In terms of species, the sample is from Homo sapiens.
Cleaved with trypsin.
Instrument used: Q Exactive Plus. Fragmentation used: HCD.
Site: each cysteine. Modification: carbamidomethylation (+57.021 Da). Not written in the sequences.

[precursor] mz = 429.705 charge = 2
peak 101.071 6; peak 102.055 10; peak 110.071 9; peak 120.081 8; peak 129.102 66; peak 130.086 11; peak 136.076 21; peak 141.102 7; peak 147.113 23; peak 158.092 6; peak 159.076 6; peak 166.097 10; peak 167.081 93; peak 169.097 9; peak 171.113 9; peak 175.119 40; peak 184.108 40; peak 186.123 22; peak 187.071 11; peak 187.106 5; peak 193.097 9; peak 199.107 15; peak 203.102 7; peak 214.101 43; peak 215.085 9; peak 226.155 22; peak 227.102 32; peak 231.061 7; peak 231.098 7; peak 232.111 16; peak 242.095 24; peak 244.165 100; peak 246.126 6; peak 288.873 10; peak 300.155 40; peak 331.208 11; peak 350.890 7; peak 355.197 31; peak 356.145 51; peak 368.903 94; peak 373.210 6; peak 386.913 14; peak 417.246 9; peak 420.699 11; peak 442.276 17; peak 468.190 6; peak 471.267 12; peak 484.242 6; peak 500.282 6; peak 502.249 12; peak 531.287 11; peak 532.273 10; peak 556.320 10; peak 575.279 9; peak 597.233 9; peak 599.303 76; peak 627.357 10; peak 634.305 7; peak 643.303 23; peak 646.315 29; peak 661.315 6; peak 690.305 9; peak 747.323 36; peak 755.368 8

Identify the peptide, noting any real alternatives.
QMPEEPK
Assignment confidence: 0.99

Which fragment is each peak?
ion	m/z
y2	244.17
y5	599.30
y1-H2O	129.10
PEE internal	356.15
y5^2+	300.16
y3-H2O	355.20
b2-H2O	242.10
y1	147.11
y2-H2O	226.16
a2	232.11
y4	502.25
y1-NH3	130.09
precursor-H2O^2+	420.70
imm. E	102.06
b5-H2O	597.23
y3	373.21
b4-H2O	468.19
a1	101.07
y4-H2O	484.24

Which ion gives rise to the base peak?
You are looking at y2 at m/z 244.165, which corresponds to the last 2 residues (PK), charge 1+.

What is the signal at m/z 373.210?
m/z 373.210 is labelled y3, which refers to the last 3 residues (EPK), charge 1+.

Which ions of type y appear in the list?
y1, y2, y3, y4 and y5.

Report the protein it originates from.
SEC23-interacting protein (SEC23IP, Q9Y6Y8), residues 624 to 630.